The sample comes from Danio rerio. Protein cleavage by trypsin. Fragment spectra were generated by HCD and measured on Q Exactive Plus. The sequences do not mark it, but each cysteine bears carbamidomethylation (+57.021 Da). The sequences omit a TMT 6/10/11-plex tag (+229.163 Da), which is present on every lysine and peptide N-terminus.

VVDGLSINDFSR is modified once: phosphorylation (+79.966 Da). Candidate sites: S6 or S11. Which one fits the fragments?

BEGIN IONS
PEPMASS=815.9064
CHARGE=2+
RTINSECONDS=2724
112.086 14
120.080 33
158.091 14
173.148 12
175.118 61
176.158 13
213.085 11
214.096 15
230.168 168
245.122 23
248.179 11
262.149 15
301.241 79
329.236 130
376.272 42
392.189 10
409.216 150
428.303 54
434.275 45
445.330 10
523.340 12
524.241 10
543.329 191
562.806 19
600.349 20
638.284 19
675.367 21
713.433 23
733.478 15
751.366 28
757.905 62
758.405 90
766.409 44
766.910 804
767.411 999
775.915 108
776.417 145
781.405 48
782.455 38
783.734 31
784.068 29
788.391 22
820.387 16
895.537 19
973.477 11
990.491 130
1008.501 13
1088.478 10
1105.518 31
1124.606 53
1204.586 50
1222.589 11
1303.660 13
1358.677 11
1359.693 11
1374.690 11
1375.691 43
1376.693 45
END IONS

Ion evidence (y3 at 409.216, y5 at 638.284 and y6 at 751.366) fits S6, not S11. The modification sits at S6, so the peptide is VVDGLS(ph)INDFSR.

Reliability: 99%
Peak annotations: 112.086: imm. R-NH3 | 120.080: imm. F | 158.091: y1-NH3 | 175.118: y1 | 230.168: whole tag | 245.122: y2-NH3 | 262.149: y2 | 301.241: a1 | 329.236: b1 | 392.189: y3-NH3 | 409.216: y3 | 428.303: b2 | 524.241: y4 | 543.329: b3 | 600.349: b4 | 638.284: y5 | 713.433: b5 | 751.366: y6 | 766.910: p-H3PO4++ | 767.411: p-H3PO4++ M+1 | 782.455: b6-H3PO4 | 820.387: y7-H3PO4 | 895.537: b7-H3PO4 | 990.491: y9-H3PO4 | 1105.518: y10-H3PO4 | 1124.606: b9-H3PO4 | 1222.589: b9